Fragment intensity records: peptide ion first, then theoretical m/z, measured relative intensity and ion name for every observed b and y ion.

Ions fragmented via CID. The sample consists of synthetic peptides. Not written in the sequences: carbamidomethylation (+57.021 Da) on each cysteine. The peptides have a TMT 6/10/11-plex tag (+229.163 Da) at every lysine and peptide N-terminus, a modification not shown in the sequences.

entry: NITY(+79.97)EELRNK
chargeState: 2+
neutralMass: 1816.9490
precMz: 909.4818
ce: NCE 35
Ion m/z	Relative intensity	annotation
344.213	35.0	b1
376.276	60.0	y1
457.297	33.0	b2
490.319	50.0	y2
558.345	15.0	b3
646.420	34.0	y3
664.826	5.0	b8(2+)
681.337	13.0	y8(2+)
721.848	10.0	b9(2+)
737.879	10.0	y9(2+)
759.504	100.0	y4
801.375	13.0	b4
888.546	69.0	y5
930.417	28.0	b5
1017.589	23.0	y6
1059.460	69.0	b6
1172.544	15.0	b7
1260.619	10.0	y7
1328.645	46.0	b8
1361.666	26.0	y8
1442.688	28.0	b9
1474.750	14.0	y9

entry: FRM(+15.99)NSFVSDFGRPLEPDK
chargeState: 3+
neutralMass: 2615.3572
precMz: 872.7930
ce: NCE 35
Ion m/z	Relative intensity	annotation
376.276	30.8	y1
588.355	15.4	y3
644.367	100.0	y9(2+)
830.482	7.7	y5
845.422	69.2	b12(2+)
927.535	15.4	y6
1015.012	15.4	b15(2+)
1121.052	30.8	b17(2+)
1329.646	15.4	b9

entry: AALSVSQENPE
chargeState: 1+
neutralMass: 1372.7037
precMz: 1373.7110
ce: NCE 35
Ion m/z	Relative intensity	annotation
485.328	8.0	b3
572.361	12.0	b4
671.429	17.0	b5
758.461	11.0	b6
886.520	14.0	b7
1015.562	43.0	b8
1129.605	100.0	b9
1226.658	7.0	b10

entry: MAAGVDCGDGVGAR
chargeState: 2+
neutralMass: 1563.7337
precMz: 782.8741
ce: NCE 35
Ion m/z	Relative intensity	annotation
303.178	2.0	y3
361.211	20.0	b1
396.177	1.0	y8(2+)
402.246	1.0	y4
432.248	22.0	b2
459.267	100.0	y5
503.285	21.0	b3
560.306	15.0	b4
574.294	2.0	y6
631.316	8.0	y7
659.375	19.0	b5
791.346	49.0	y8
906.373	13.0	y9
934.432	4.0	b7
991.454	4.0	b8
1005.442	3.0	y10
1062.463	19.0	y11
1106.481	77.0	b9
1133.500	17.0	y12
1163.502	6.0	b10
1204.537	20.0	y13
1262.571	6.0	b11
1319.592	2.0	b12
1390.629	6.0	b13

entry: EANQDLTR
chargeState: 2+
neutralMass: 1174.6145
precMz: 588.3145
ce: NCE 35
Ion m/z	Relative intensity	annotation
175.119	7.0	y1
276.167	1.0	y2
359.213	13.0	b1
389.251	79.0	y3
430.250	8.0	b2
504.278	3.0	y4
544.293	14.0	b3
632.336	2.0	y5
672.351	6.0	b4
746.379	5.0	y6
787.378	100.0	b5
817.416	17.0	y7
900.462	15.0	b6
1001.510	15.0	b7